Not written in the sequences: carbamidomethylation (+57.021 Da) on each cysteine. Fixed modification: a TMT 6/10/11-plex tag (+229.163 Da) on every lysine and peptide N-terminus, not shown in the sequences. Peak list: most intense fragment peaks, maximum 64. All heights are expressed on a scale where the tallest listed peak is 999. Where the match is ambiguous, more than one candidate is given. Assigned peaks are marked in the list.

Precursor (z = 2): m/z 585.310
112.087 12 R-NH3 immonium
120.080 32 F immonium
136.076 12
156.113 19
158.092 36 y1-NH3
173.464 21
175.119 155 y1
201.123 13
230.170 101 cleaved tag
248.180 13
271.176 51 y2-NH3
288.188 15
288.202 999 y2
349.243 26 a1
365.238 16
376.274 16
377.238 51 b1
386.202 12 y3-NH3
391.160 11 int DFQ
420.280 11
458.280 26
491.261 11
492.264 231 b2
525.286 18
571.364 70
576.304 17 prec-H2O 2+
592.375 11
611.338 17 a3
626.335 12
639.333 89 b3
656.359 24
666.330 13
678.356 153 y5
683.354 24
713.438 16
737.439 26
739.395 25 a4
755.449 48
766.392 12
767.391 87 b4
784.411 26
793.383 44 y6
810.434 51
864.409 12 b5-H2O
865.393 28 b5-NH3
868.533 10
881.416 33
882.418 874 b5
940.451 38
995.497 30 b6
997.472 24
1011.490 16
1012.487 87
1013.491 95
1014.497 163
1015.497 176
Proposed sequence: FDFQDLR (confidence 99%)
Chemical formula: C51[13C]4H81N12[15N]O15
Calculated monoisotopic mass: 1168.6080 Da
Explained intensity: 73%
Cleavages seen: 6 of 6
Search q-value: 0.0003
Protein: Eukaryotic translation initiation factor 3 subunit M (CTHT_0054340, G0SBP8)
Protein's organism: Chaetomium thermophilum
Observed mass: 1168.605 Da
Stretches of unproven order: none

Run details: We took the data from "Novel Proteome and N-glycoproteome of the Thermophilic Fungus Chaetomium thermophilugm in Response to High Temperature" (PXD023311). The sample derives from Thermochaetoides thermophila. Conditions of this sample: strain: CGMCC 3.17990; material: mycelium; medium: CCM medium; time: 3 days growth; temperature: 30, 50 and 55 °C mixed in one TMT set; fraction: 1. Peptides were produced with trypsin as the protease. Mass spectrometer: Q Exactive Plus. Fragmentation method: HCD.